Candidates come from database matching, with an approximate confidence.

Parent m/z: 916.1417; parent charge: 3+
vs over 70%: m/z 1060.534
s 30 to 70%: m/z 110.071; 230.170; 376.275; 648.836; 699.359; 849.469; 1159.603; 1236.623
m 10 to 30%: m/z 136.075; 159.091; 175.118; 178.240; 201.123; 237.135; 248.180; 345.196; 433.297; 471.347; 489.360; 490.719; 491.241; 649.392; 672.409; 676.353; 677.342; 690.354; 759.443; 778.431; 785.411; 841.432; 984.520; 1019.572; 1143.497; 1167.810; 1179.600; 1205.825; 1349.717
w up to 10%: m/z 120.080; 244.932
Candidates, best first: {"(tmt)-DLTLSEGDVHTLGC(cam)GIAEC(cam)LK(tmt)": "99%"}
Modified residues: a TMT 6/10/11-plex tag on the N-terminus, carbamidomethylation on C14, carbamidomethylation on C19 and a TMT 6/10/11-plex tag on K21
Molecular formula: C111[13C]8H198N28[15N]2O39S2
Mass error: -1.8 ppm
Matched intensity: 75%
Bond coverage: 15 of 20
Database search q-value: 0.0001
Protein: Integrin subunit alpha V (ITGAV, A0ABI7YCS4)
Protein's organism: Felis catus
Precursor neutral mass: 2745.403 Da
Residues the ladder does not order: L2-L4, E6-D8, G15-I16
Ion assignments: 110.071: immonium H, 201.123: internal LS, 230.170: cleaved tag, 237.135: internal VH, 345.196: b1, 376.275: y1, 471.347: y2-H2O, 489.360: y2, 648.836: b10 2+, 649.392: y3, 672.409: b4, 690.354: b11-H2O 2+, 699.359: b11 2+, 759.443: b5, 778.431: y4, 785.411: y12-H2O 2+, 849.469: y5, 1019.572: y7, 1060.534: b8, 1159.603: b9, 1179.600: y8, 1236.623: y9, 1349.717: y10

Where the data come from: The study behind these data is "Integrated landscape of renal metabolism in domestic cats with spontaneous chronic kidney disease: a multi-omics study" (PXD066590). Source organism: Felis catus. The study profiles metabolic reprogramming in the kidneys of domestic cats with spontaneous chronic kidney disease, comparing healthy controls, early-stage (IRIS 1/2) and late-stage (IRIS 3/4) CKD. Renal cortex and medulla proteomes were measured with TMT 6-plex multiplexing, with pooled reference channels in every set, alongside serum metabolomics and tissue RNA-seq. Conditions of this sample: material: kidney cortex. Digestion was done with trypsin. Measured on Orbitrap Fusion Lumos.